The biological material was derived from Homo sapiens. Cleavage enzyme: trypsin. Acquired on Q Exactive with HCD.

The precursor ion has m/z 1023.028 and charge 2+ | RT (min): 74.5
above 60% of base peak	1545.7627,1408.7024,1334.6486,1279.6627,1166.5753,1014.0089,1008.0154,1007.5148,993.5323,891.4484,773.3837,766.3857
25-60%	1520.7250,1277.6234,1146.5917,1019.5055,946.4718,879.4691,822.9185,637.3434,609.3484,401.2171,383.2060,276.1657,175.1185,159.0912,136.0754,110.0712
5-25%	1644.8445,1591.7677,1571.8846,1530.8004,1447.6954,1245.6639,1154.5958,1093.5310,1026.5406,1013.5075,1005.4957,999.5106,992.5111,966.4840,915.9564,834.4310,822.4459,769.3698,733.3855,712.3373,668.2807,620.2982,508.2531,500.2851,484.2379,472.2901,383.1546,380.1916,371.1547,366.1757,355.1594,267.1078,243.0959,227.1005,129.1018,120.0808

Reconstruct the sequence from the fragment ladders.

A precursor at m/z 1023.028 with charge 2+ means a neutral mass of 2044.041 Da.

y series | from C-terminus | start H2O + H+ (19.018):
y1 175.1185: +156.1007 = R
y2 276.1657: +101.0472 = T
y? 620.2982: +344.1325 = a gap, not read here
y? 733.3855: +113.0873 = L/I
y? 834.4310: +101.0455 = T
y? 891.4484: +57.0174 = G
y? 1019.5055: +128.0571 = Q
y? 1166.5753: +147.0698 = F
y? 1279.6627: +113.0874 = L/I
y? 1408.7024: +129.0397 = E
y? 1545.7627: +137.0603 = H
What is left from the last y ion to MH+: 499.29 = a gap, not read here

b series, reading in from the N-terminus, initial value a proton (1.007):
b? 401.2171: +400.2098 = a gap, not read here
b? 500.2851: +99.0680 = V
b? 637.3434: +137.0583 = H
b? 766.3857: +129.0423 = E
b? 879.4691: +113.0834 = L/I
b? 1026.5406: +147.0715 = F
b? 1154.5958: +128.0552 = Q

Partial sequence: (400.2098 Da)VHELFQGTL(344.1325 Da)TR. Each L may be isoleucine.

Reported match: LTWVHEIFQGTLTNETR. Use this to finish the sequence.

400.2098 = LTW (calculated 400.211)
344.1325 = TNE (calculated 344.133)
Calculated mass 2044.038 Da; observed 2044.041 Da.

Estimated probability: 99%
Labelled peaks: immonium H = 110.07, immonium F = 120.08, immonium W = 159.09, y1 = 175.12, internal HE = 267.11, y2 = 276.17, internal VHE = 366.18, internal HEI = 380.19, b3-H2O = 383.21, b3 = 401.22, a4 = 472.29, b4 = 500.29, a5 = 609.35, y5 = 620.30, b5 = 637.34, y6 = 733.39, b6 = 766.39, y13^2+ = 773.38, y14^2+ = 822.92, y7 = 834.43, b7 = 879.47, y8 = 891.45, y15^2+ = 915.96, y16^2+ = 966.48, precursor-H2O^2+ = 1014.01, y9 = 1019.51, b8 = 1026.54, b9 = 1154.60, y10 = 1166.58, y11 = 1279.66, y12 = 1408.70, y13 = 1545.76